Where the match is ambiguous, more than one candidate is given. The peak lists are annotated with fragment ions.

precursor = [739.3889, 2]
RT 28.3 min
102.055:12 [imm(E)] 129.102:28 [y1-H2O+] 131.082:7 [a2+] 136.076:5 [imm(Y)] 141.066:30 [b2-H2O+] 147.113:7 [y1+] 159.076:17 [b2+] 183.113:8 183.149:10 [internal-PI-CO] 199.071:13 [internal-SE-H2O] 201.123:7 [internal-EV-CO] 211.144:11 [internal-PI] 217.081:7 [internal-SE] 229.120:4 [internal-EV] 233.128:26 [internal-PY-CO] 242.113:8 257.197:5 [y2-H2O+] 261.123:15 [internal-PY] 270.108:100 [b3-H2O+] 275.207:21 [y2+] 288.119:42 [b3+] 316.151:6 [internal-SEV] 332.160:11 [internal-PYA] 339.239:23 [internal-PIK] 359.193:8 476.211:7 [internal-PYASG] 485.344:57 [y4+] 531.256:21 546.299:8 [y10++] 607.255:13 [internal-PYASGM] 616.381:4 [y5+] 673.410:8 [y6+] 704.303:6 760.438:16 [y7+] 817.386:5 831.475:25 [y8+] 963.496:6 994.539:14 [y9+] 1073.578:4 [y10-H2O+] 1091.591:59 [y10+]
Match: ASEVPYASGMPIKK
Conf.: almost certain
Not ruled out: -
Formula: C66H108N16O20S; Calculated monoisotopic mass: 1476.7647 Da; Precursor mass error: -0.9 ppm; Backbone bonds with an ion: 11 of 13; Precursor neutral mass: 1476.763 Da; Order taken from the database: A1-S2, P11-I12

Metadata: MS/MS fragmentation: HCD. Sample: chemically synthesised peptides.